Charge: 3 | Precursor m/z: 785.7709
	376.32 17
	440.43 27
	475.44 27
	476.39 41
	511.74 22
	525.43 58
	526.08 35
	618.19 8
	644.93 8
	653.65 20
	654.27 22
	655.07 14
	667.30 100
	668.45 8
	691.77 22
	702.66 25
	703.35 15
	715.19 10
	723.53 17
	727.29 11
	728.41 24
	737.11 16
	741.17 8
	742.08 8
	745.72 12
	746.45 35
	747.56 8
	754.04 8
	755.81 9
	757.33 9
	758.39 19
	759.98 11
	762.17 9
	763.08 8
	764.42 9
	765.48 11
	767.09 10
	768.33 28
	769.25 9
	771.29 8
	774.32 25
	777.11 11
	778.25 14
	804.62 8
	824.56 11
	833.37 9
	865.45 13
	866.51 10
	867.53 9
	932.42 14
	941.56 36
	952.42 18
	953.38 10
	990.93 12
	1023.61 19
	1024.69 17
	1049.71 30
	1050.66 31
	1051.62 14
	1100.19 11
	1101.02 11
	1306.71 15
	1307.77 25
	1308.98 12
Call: [TMT6plex]-K[TMT6plex]YEAVPADASSSSEVK[TMT6plex]
Confidence: almost certain
Competing matches: none close
Modifications: a TMT 6/10/11-plex tag on the N-terminus, a TMT 6/10/11-plex tag on K1 and a TMT 6/10/11-plex tag on K16
Chemical formula: C95[13C]12H174N21[15N]3O34
Monoisotopic mass: 2354.2938 Da
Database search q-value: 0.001
Protein: Developmental pluripotency-associated protein 4 (Dppa4, Q8CCG4)
Residues: 205-220
Observed mass: 2354.291 Da
Residues whose order the peaks leave open: K1-E3, P6-D8, S11-E14
Interpreted peaks:
376.32	y1+
475.44	y2+
865.45	y6+
952.42	y7+
1023.61	y8+
1306.71	y11+
703.35	y12++
440.43	b3++
1049.71	b5+
525.43	b5++
667.30	b8++
702.66	b9++
737.11	b10-H2O++
953.38	y7+ isotope

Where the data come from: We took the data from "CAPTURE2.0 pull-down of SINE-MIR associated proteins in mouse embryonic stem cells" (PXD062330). The biological material was derived from Mus musculus. Conditions of this sample: strain: embryonic stem cells; material: cells; extract: CAPTURE2.0 biotin pull-down (biotinylated dCas9 with MIR-targeting sgRNAs). For digestion, trypsin was used. Fragment spectra were generated by CID and measured on Orbitrap Eclipse. Fragment m/z values are accurate only to about 0.5.